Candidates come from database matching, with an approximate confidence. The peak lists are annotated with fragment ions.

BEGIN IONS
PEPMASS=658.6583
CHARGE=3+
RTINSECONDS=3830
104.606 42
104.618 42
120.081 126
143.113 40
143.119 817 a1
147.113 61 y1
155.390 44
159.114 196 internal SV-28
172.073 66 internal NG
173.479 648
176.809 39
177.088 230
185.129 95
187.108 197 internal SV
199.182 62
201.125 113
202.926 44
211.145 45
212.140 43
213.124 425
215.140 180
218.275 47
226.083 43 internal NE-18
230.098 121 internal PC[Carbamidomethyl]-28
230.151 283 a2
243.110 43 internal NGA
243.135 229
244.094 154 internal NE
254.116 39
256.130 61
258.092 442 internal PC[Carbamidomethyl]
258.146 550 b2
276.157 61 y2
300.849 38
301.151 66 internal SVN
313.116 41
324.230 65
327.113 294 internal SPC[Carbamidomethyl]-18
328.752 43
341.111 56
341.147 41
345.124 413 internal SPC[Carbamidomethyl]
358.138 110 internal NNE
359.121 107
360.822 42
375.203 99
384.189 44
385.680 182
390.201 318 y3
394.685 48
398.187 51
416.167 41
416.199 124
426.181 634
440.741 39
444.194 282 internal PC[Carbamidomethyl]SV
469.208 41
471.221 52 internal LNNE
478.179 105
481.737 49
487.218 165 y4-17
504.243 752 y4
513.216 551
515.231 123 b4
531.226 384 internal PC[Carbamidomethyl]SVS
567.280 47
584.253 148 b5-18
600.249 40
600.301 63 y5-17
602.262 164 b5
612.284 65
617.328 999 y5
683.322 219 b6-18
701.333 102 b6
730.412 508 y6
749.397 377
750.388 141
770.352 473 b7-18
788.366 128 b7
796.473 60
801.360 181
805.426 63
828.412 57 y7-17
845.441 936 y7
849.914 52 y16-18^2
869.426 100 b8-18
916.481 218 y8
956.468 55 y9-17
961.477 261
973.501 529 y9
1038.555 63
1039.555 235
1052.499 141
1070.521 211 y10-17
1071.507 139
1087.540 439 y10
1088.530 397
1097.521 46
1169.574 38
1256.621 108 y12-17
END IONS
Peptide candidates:
1) [Carbamidomethyl]-LSPC[Carbamidomethyl]SVSVNGADLLNNEK (prob. 55%)
Neutral mass: 1972.953 Da

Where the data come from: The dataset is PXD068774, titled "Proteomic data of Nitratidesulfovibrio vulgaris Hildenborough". Sampled organism(s): Nitratidesulfovibrio vulgaris str. Hildenborough. The sample: strain: Hildenborough DSM 644; material: whole cell pellet; treatment: no sulfamethoxazole; dose: 0 µM; medium: hydrogen, acetate, sulfate; time: day 31, late stationary phase; extract: tryptic digest of crude extract. Digested with trypsin. Fragmentation was carried out by HCD, with Orbitrap Fusion as the instrument.